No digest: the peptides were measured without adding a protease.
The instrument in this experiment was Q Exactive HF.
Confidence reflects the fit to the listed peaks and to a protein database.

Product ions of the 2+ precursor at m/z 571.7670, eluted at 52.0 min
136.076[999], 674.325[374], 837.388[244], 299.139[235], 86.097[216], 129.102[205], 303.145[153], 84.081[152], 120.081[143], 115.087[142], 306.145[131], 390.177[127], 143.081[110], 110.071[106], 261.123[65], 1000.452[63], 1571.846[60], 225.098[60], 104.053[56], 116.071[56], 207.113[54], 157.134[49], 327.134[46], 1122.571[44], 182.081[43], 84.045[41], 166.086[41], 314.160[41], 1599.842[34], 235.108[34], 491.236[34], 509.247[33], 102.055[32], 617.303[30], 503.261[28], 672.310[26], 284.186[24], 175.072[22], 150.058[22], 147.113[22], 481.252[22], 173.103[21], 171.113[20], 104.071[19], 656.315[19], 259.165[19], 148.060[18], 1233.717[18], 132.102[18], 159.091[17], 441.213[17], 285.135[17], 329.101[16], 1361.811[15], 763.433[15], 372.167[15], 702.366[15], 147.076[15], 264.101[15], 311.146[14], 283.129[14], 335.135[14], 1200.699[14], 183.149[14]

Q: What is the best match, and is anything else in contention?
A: AAYYGNISHF (confidence 99%)

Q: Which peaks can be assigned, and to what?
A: 86.097 (imm L/I), 110.071 (imm H), 115.087 (a2), 120.081 (imm F), 136.076 (imm Y), 143.081 (b2), 166.086 (y1), 207.113 (int(AY-CO)), 225.098 (int(SH)), 235.108 (int(AY)), 285.135 (y2-H2O), 299.139 (int(YY-CO)), 303.145 (y2), 306.145 (b3), 327.134 (int(YY)), 335.135 (int(YGN)), 372.167 (y3-H2O), 390.177 (y3), 503.261 (y4), 617.303 (y5), 656.315 (y6-H2O), 674.325 (y6), 837.388 (y7), 1000.452 (y8)

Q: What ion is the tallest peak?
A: Identity of m/z 136.076: imm Y - the immonium ion of tyrosine.

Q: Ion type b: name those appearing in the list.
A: b2 and b3.